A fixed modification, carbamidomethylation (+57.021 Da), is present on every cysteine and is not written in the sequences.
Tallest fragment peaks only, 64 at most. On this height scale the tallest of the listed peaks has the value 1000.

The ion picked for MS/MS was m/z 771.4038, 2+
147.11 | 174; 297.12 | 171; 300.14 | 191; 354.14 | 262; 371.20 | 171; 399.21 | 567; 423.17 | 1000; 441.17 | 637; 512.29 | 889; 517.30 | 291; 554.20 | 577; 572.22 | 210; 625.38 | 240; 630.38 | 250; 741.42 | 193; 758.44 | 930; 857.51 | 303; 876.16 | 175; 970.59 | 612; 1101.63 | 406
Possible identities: {"[-17.0265]-QQGGSMLVQLQELK": 0.99}
Chemical formula: C66H112N18O22S
Calculated monoisotopic mass: 1540.7919 Da
Matched intensity: 73%
Bonds covered: 9 of 13
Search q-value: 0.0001
Protein match: Structural maintenance of chromosomes protein (LOC113492451, A0A7E5VBM4)
Position in protein: 666-679
Stretches of unproven order: Q1-G3, Q11-L13
Matched peaks:
147.11 | 174 y1+; 297.12 | 171 b3+; 300.14 | 191 ?; 354.14 | 262 b4+; 371.20 | 171 ?; 399.21 | 567 ?; 423.17 | 1000 b5-H2O+; 441.17 | 637 b5+; 512.29 | 889 ?; 517.30 | 291 y4+; 554.20 | 577 b6-H2O+; 572.22 | 210 b6+; 625.38 | 240 ?; 630.38 | 250 y5+; 741.42 | 193 y6-NH3+; 758.44 | 930 y6+; 857.51 | 303 y7+; 876.16 | 175 ?; 970.59 | 612 y8+; 1101.63 | 406 y9+

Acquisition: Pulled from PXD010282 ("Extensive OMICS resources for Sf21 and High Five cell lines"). Species listed for the study: Spodoptera frugiperda and Trichoplusia ni. Conditions of this sample: strain: High Five; material: cells; extract: tryptic peptides, high pH reversed-phase prefractionated; method: MaxQuant Andromeda peak list, HCD FTMS. Proteins were proteolysed with trypsin. These are deconvoluted peaks, so an ion of higher charge, the precursor included, can appear at its 1+ m/z.